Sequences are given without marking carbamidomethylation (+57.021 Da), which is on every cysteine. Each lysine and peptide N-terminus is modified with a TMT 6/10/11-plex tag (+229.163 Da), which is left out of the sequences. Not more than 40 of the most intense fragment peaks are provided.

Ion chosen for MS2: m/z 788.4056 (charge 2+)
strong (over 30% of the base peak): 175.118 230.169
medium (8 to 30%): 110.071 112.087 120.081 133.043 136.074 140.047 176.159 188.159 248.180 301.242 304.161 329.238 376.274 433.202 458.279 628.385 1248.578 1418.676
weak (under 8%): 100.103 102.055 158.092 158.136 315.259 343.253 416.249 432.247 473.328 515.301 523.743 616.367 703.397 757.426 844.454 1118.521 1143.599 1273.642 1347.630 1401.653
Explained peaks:
175.118 → y1
304.161 → y2
433.202 → y3
1118.521 → y10
329.238 → b1
458.279 → b2
515.301 → b3
628.385 → b4
757.426 → b5
844.454 → b6
1143.599 → b9
158.092 → y1-NH3
301.242 → a1
102.055 → imm. E
112.087 → imm. R-NH3
230.169 → whole tag
ID: VEGLESALDEER
Estimated confidence: near certain, 99%
Chemical formula: C63[13C]4H111N16[15N]O26
Error: -1.5 ppm
Bond coverage: 9 of 11
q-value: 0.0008
Species: Nematostella vectensis
Observed mass: 1574.797 Da
Order taken from the database: A7-D9

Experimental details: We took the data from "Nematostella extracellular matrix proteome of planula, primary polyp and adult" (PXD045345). The biological source of the sample is Nematostella vectensis. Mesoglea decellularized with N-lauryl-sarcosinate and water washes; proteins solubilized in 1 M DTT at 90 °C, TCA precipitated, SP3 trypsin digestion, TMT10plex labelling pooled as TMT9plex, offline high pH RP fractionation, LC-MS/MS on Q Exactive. Experimental condition: material: decellularized mesoglea (extracellular matrix). Digest: trypsin. MS used: Q Exactive.